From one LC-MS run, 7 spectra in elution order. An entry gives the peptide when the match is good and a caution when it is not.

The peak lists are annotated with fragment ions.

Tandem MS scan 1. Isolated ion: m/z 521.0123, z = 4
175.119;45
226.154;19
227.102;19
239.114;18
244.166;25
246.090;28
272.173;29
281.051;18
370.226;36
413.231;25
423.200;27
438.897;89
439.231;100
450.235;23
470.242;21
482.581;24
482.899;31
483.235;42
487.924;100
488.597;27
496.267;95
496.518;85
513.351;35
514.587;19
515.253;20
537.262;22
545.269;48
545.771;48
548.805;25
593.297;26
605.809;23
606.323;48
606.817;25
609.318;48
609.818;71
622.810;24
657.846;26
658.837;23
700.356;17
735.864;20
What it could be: unassigned

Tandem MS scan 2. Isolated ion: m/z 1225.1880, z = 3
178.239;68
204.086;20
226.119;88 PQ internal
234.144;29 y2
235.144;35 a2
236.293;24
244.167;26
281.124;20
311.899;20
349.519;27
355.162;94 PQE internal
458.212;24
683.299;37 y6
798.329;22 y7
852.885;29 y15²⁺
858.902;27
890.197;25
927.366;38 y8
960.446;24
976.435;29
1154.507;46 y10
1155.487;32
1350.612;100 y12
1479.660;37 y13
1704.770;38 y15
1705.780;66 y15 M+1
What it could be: {"YVS(ph)SDGTEKEEVTM(ox)QGMPQEPVNIEDGDNYSK at M+1": "30%", "YVSS(ph)DGTEKEEVTM(ox)QGMPQEPVNIEDGDNYSK at M+1": "30%", "YVSSDGT(ph)EKEEVTM(ox)QGMPQEPVNIEDGDNYSK at M+1": "15%", "YVSSDGTEKEEVT(ph)M(ox)QGMPQEPVNIEDGDNYSK at M+1": "10%"}
The doubt is over which residue is modified.

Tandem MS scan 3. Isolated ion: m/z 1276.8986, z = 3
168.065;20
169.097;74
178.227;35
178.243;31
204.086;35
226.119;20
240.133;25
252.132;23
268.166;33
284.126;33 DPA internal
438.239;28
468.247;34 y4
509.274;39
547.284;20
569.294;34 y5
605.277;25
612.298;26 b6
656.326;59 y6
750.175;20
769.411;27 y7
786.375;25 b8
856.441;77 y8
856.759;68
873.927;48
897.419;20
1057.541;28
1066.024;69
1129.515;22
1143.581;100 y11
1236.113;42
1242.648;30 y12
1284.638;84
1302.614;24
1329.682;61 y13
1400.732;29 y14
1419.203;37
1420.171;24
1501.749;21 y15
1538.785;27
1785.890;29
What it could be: {"SPVQEASSATDTDTNS(ph)QEDPADTASVSSLSLSTGYTK at M+1": "20%", "SPVQEASSAT(ph)DTDTNSQEDPADTASVSSLSLSTGYTK at M+1": "15%", "SPVQEASSATDT(ph)DTNSQEDPADTASVSSLSLSTGYTK at M+1": "15%", "SPVQEASSATDTDT(ph)NSQEDPADTASVSSLSLSTGYTK at M+1": "10%"}
The doubt is over which residue is modified.

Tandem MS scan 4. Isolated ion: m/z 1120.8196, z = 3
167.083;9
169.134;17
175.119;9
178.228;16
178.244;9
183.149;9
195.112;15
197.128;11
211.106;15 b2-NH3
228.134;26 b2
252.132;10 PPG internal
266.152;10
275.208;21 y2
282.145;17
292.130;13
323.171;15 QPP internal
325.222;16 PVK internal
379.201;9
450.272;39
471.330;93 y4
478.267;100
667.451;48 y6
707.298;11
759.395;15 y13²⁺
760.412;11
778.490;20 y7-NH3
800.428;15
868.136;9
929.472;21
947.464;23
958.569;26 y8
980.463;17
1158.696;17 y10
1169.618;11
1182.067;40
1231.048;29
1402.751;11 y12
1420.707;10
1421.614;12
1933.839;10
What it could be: {"VQPPS(ph)PVPPGAEAS(ph)DS(ph)SDDESLYQPVPVKK": "30%", "VQPPS(ph)PVPPGAEAS(ph)DSS(ph)DDESLYQPVPVKK": "30%", "VQPPS(ph)PVPPGAEASDS(ph)S(ph)DDESLYQPVPVKK": "20%"}
The doubt is over which residue is modified.

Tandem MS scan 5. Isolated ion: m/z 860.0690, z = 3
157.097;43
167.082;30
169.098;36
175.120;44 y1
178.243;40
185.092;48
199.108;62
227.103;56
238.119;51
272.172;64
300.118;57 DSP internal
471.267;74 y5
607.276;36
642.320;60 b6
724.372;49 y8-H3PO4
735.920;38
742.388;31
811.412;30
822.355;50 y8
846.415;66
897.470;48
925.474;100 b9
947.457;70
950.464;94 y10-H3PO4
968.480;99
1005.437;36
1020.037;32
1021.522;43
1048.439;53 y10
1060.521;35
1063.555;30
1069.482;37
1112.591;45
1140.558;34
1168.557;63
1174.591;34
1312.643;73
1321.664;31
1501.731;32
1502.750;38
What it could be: {"SRSPVDSPVPASMFAPEPSS(ph)PGAAR at M+1": "75%", "SRSPVDSPVPASMFAPEPS(ph)SPGAAR at M+1": "10%"}
The doubt is over which residue is modified.

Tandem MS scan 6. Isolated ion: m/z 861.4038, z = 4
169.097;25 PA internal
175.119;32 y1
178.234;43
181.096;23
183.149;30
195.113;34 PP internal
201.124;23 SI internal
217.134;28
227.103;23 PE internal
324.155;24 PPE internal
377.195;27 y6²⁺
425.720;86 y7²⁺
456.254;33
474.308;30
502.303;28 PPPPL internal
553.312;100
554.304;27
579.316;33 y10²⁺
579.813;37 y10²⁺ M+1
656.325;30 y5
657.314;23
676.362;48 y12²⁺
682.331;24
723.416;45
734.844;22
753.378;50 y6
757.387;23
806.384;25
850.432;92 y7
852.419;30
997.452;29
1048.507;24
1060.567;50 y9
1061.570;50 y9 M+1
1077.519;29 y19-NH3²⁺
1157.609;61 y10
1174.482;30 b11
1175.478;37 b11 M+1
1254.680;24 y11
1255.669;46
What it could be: {"GSSIHS(ph)GPEELPT(ph)PPEPAFPPPPLPPWASHR at M+1": "35%", "GSS(ph)IHSGPEELPT(ph)PPEPAFPPPPLPPWASHR at M+1": "30%", "GS(ph)SIHSGPEELPT(ph)PPEPAFPPPPLPPWASHR at M+1": "20%"}
The doubt is over which residue is modified.

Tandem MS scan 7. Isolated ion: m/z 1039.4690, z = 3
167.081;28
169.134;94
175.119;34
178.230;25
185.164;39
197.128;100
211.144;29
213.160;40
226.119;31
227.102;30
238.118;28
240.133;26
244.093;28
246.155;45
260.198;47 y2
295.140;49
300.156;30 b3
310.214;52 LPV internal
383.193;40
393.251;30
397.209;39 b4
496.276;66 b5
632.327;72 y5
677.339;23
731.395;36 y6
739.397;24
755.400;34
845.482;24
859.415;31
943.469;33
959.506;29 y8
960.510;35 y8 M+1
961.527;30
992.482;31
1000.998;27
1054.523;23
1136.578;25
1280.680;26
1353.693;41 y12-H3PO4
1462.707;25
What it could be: {"ADLPVITIDPAS(ph)PQS(ph)PES(ph)VDLVNEELK": "55%", "ADLPVIT(ph)IDPAS(ph)PQSPES(ph)VDLVNEELK": "15%", "ADLPVIT(ph)IDPASPQS(ph)PES(ph)VDLVNEELK": "15%"}
The doubt is over which residue is modified.

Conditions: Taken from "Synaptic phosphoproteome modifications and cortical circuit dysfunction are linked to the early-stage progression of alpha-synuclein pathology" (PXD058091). This one is from Mus musculus. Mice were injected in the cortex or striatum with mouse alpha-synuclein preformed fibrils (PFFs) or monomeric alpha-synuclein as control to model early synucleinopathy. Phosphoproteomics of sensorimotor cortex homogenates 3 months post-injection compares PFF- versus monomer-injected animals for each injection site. The proteins had been digested by trypsin. Peptides were fragmented with HCD and the spectra were recorded on Orbitrap Fusion Lumos.